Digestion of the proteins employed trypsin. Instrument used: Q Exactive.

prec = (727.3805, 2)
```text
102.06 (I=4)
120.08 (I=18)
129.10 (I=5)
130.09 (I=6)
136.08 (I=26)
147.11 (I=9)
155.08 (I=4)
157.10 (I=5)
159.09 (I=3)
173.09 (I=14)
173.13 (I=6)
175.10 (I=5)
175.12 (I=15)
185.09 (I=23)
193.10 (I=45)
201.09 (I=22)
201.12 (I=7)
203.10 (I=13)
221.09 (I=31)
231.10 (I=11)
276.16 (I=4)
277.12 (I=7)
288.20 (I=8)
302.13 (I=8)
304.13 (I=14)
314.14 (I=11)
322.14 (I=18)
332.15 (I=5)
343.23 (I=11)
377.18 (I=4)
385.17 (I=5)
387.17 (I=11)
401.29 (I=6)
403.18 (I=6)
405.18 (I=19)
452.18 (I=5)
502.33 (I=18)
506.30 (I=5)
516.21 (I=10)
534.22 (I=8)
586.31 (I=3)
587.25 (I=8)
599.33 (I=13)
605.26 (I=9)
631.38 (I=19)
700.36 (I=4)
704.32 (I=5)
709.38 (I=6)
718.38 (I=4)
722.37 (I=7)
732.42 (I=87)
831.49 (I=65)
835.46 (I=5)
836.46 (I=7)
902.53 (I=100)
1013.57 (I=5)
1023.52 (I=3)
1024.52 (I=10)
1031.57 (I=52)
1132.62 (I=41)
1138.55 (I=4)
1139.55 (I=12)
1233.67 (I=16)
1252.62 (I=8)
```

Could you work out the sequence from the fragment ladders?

For precursor m/z 727.3805 and charge 2+: neutral mass 1452.746 Da.

y ions read from the C-terminal end; the starting point is water plus a proton (19.018):
y1 175.12: +156.10 = R
y2 288.20: +113.08 = L/I
y3 401.29: +113.09 = L/I
y4 502.33: +101.04 = T
y5 631.38: +129.05 = E
y6 732.42: +101.04 = T
y7 831.49: +99.07 = V
y8 902.53: +71.04 = A
y9 1031.57: +129.04 = E
y10 1132.62: +101.05 = T
y11 1233.67: +101.05 = T
Delta (MH+ - last y): 220.08 = a mass that would fit G + Y

Reading the b ions from the N-terminus, with a proton (1.007) as the start:
b2 221.09: +220.08 = a mass that would fit G + Y
b3 322.14: +101.05 = T

These steps get as far as (220.08 Da)TTEAVTETLLR, leaving the gaps open. L = Leu or Ile.

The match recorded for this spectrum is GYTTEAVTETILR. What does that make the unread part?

220.08 = GY (calculated 220.085)
Its calculated mass is 1452.746 Da, and the precursor gives 1452.746.

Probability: 99%
Fragment ions:
immonium E	102.06
immonium Y	136.08
int EA-CO	173.09
int VT-CO	173.13
y1	175.12
int TT-H2O	185.09
a2	193.10
int EA	201.09
int VT	201.12
int TT	203.10
b2	221.09
int TE	231.10
y2	288.20
int TEA	302.13
b3-H2O	304.13
b3	322.14
y3	401.29
int TTEA	403.18
b4-H2O	405.18
y4	502.33
b5-H2O	534.22
b6-H2O	605.26
y5	631.38
b7-H2O	704.32
p-H2O^2+	718.38
y6	732.42
y7	831.49
y8	902.53
y9-H2O	1013.57
y9	1031.57
y10	1132.62
y11	1233.67